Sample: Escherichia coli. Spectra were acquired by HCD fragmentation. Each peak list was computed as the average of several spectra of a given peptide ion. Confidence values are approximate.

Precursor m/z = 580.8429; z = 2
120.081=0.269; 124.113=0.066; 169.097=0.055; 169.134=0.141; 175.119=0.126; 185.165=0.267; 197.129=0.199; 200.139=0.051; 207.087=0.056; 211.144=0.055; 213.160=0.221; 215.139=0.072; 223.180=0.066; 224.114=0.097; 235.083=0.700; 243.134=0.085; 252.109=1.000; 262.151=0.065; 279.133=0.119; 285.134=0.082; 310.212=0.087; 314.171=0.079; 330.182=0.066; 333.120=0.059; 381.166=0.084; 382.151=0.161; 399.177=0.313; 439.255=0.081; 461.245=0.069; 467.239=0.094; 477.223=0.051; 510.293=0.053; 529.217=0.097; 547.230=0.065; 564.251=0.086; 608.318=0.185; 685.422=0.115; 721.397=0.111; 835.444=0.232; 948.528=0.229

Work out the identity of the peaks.
imm F: 120.081
y1: 175.119
a2: 185.165
b2: 213.160
y3-NH3: 330.182
y4: 461.245
y5: 608.318
y6: 721.397
y7: 835.444
y8: 948.528

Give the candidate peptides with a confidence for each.
VLLNLFNTAR (prob. 0.99)